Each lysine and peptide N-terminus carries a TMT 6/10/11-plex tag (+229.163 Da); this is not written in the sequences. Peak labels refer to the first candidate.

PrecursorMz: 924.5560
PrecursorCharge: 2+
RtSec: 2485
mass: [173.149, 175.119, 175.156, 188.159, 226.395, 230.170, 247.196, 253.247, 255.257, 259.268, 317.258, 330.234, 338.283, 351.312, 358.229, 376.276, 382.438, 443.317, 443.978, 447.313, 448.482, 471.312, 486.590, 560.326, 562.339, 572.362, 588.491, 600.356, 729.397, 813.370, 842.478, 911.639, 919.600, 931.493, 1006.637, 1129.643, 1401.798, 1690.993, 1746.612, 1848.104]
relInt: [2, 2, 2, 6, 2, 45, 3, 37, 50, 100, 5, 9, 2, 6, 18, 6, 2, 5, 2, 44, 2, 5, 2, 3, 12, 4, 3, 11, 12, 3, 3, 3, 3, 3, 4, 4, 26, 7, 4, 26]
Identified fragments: y1+ +K (376.28), y2+ +A (447.31), y3+ +N(deam) (562.34), y4+ +K (919.60), y5+ +S (1006.64), b1+ +Q (358.23), b2+ +L (471.31), b3+ +E (600.36), b4+ +E (729.40), b5+ +L (842.48), b8+ +SKN(deam) (1401.80), a1+ (330.23), a2+ (443.32), a3+ (572.36), parent+ (1848.10), internal SKN(deam) (560.33), intact tag (230.17)
Assignment: QLEELSKN(deam)AK
Reliability: low
Other candidates: QIEELSKN(deam)AK (low)
Observed mass: 1847.097 Da

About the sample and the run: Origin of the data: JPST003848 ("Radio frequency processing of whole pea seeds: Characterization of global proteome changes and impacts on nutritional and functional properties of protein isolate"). Species sampled: Lathyrus oleraceus subsp. oleraceus. Sample conditions: material: seed protein isolate. The proteins were cleaved with trypsin. For these measurements the instrument was Q Exactive.